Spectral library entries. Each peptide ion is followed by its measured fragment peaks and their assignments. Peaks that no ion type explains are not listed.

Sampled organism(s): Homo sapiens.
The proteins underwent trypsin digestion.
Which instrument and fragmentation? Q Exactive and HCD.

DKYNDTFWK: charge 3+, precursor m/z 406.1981
> [87.06, 11] imm(N)
> [88.04, 55] a(1)
> [120.08, 74] imm(F)
> [129.10, 100] y(1)-H2O
> [130.09, 32] y(1)-NH3
> [136.08, 60] imm(Y)
> [147.11, 62] y(1)
> [159.09, 37] imm(W)
> [226.12, 24] b(2)-H2O
> [244.13, 16] b(2)
> [316.17, 17] y(2)-NH3
> [333.20, 53] y(2)
> [389.18, 11] b(3)-H2O
> [480.27, 44] y(3)
> [504.22, 9] b(4)-NH3
> [521.24, 7] b(4)
> [581.31, 12] y(4)
> [636.27, 17] b(5)
ID confidence: very strong

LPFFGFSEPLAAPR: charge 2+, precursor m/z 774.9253
> [120.08, 83] imm(F)
> [175.12, 13] y(1)
> [183.15, 31] a(2)
> [211.15, 45] b(2)
> [272.17, 12] y(2)
> [340.20, 6] b(3)-H2O
> [343.22, 9] y(3)
> [358.22, 18] b(3)
> [392.20, 19] int PFF
> [414.25, 8] y(4)
> [449.22, 13] int PFFG
> [477.29, 9] a(4)
> [505.29, 8] b(4)
> [624.40, 45] y(6)
> [709.38, 9] b(6)
> [718.38, 20] y(13)++
> [718.88, 21] y(13)++ 13C
> [753.43, 13] y(7)
> [840.47, 57] y(8)
> [987.53, 26] y(9)
> [1044.56, 100] y(10)
> [1191.64, 74] y(11)
> [1338.70, 48] y(12)
ID confidence: very strong

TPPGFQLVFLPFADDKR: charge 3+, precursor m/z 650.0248
> [155.08, 3] int PG
> [171.11, 25] a(2)
> [175.12, 10] y(1)
> [199.11, 10] b(2)
> [217.14, 6] int PF-CO
> [245.13, 5] int PF
> [303.22, 35] y(2)
> [418.25, 7] y(3)
> [424.72, 32] y(7)++
> [430.21, 9] int PGFQ
> [527.27, 5] int PPGFQ
> [533.27, 4] y(4)
> [543.29, 7] int PGFQL
> [546.23, 5] int PFADD
> [604.32, 14] y(5)
> [628.31, 9] b(6)
> [640.35, 6] int PPGFQL
> [642.37, 8] int PGFQLV
> [674.32, 3] int PFADDK
> [741.40, 20] b(7)
> [751.38, 15] y(6)
> [789.43, 5] y(13)-H2O++
> [822.46, 4] b(8)-H2O
> [831.41, 4] y(7)-NH3
> [840.47, 23] b(8)
> [848.44, 100] y(7)
> [875.49, 9] y(15)++
> [961.51, 10] y(8)
> [969.52, 7] b(9)-H2O
> [987.54, 16] b(9)
> [1108.59, 20] y(9)
> [1320.74, 3] y(11)
> [1321.74, 4] y(11) 13C
ID confidence: very strong

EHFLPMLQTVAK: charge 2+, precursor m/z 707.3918
> [101.07, 11] imm(Q)
> [102.06, 10] a(1)
> [110.07, 32] imm(H)
> [120.08, 42] imm(F)
> [129.10, 35] y(1)-H2O
> [130.09, 14] y(1)-NH3
> [147.11, 26] y(1)
> [171.11, 14] int VA
> [201.13, 12] y(2)-NH3
> [218.15, 10] y(2)
> [249.10, 51] b(2)-H2O
> [267.11, 87] b(2)
> [396.17, 40] b(3)-H2O
> [414.18, 78] b(3)
> [490.25, 7] b(8)-NH3++
> [527.27, 15] b(4)
> [670.37, 7] int PMLQTV
> [887.51, 100] y(8)
> [1000.60, 29] y(9)
> [1147.67, 30] y(10)
ID confidence: very strong